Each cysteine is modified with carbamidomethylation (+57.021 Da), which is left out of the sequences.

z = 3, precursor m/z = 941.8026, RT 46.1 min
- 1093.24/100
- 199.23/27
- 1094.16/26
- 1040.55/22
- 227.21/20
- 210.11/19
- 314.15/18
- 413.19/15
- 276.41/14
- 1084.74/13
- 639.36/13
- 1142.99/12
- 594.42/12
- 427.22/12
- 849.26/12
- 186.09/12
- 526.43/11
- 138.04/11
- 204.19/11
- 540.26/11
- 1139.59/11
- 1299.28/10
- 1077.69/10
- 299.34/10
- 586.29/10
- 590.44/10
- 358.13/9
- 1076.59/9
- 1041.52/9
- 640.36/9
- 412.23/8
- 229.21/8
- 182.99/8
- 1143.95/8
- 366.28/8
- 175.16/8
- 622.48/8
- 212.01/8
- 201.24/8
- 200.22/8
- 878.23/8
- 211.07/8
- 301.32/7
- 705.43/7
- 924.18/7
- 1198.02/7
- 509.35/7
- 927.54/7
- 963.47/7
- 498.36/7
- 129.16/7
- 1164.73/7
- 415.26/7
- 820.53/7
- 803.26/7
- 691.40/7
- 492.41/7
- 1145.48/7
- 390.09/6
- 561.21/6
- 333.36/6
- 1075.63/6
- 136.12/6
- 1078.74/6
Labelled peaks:
  333.36 y3 +SVK
  590.44 y5 +QE
  705.43 y6 +D
  820.53 y7 +D
  492.41 y8++ +Y
  1040.55 y9 +G
  1139.59 y10 +V
  927.54 y16++
  1093.24 y19++ +PYA
  1142.99 y20++ +V
  1299.28 y23++ +GQQ
  227.21 b2 +IL
  412.23 b4 +GQ
  540.26 b5 +Q
  639.36 b6 +V
  129.16 y1-H2O
  229.21 y2-NH3
  622.48 b6-NH3
  199.23 a2
  136.12 imm. Y
  1041.52 y9 13C
Call: ILGQQVPYATKGNQWVGYDDQESVK
Probability correct: 99%
Modifications: none
Molecular formula: C126H191N33O41
Theoretical neutral mass: 2822.3875 Da
Mass error: -0.5 ppm
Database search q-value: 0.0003
Protein match: Chitinase-3-like protein 1 (CHI3L1, P36222)
Residues: 311-335
Protein's organism: Homo sapiens
Measured neutral mass: 2822.386 Da

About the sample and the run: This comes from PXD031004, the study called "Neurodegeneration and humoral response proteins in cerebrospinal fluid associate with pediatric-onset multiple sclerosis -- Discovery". Sample: Homo sapiens. Conditions of this sample: material: cerebrospinal fluid; time: first demyelinating attack. Enzyme: trypsin. Analysis was carried out on Orbitrap Fusion. Fragments were measured at unit resolution, so match them within 0.5 m/z.